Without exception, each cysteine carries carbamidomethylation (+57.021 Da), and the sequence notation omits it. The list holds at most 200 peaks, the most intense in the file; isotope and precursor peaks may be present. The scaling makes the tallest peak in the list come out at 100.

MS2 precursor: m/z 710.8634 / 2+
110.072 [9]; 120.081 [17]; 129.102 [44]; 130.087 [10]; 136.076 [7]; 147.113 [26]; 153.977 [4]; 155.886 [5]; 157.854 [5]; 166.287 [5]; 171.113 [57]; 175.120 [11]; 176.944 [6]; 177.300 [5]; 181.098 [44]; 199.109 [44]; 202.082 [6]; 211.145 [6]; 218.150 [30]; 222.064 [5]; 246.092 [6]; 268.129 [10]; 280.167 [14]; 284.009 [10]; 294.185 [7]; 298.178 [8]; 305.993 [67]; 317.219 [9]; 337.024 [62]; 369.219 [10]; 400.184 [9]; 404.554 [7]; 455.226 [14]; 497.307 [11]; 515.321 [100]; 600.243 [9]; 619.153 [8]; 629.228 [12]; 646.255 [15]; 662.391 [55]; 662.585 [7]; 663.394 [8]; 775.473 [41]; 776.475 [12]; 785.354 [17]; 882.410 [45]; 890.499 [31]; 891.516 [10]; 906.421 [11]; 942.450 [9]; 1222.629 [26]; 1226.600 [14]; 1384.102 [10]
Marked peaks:
  515.321 y5
  171.113 a2
  662.391 y6
  181.098 b2-H2O
  129.102 y1-H2O
  199.109 b2
  775.473 y7
  890.499 y8
  218.150 y2
  147.113 y1
  120.081 immonium F
  646.255 b6
  280.167 internal-PTV-H2O
  629.228 b6-NH3
  776.475 y7 isotope
  497.307 y5-H2O
  268.129 b3-H2O
  130.087 y1-NH3
  317.219 y3
  400.184 b4
  298.178 internal-PTV
  663.394 y6 isotope
  202.082 internal-SN
  246.092 internal-NM
Plausible peptides:
1. PTSNMDIFPTVAK (99%)
Modifications: none; Calculated monoisotopic mass: 1419.7068 Da; Matched intensity: 60%; Organism: Homo sapiens; Precursor neutral mass: 1419.712 Da

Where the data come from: Species of origin: Homo sapiens. The method of fragmentation was HCD.